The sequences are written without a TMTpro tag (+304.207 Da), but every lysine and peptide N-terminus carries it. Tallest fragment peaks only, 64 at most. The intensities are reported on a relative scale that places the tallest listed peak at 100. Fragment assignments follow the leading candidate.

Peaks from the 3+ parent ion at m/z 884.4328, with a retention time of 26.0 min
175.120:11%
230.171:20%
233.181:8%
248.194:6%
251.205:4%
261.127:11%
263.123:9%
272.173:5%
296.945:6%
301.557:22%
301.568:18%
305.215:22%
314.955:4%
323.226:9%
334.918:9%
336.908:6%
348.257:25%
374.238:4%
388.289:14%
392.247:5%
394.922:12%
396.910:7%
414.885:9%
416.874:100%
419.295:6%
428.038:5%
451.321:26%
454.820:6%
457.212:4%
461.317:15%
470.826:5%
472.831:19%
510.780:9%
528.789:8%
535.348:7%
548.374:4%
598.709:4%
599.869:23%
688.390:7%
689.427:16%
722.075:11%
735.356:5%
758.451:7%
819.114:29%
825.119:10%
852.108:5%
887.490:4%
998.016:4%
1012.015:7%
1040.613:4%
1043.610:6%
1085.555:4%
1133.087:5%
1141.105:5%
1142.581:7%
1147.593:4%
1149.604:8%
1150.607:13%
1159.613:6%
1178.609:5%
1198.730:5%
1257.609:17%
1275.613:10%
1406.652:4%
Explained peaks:
305.215  cleaved tag
451.321  y1+
461.317  b1+
470.826  y3++
535.348  y4++
599.869  y5++
689.427  b3+
758.451  b4-H3PO4+
887.490  b5-H3PO4+
1198.730  y5+
Shortlist:
1) RVES(ph)EES(ph)GDEEGKK: 99%
Elemental formula: C86[13C]21H180N22[15N]6O44P2; Precursor mass error: +2.1 ppm; Cleavages seen: 6 of 13; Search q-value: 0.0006; Source protein: Protein phosphatase 1 regulatory subunit 7 (Ppp1r7, Q3UM45); Observed mass: 2650.277 Da; Order not fixed by the main ion series: V2-E3, S4-D9, G12-K13

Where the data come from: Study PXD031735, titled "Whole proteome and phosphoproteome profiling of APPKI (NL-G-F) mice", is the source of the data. This sample is of Mus musculus origin. Digestion of the proteins employed trypsin. The instrument was Q Exactive HF, and the fragmentation method was HCD.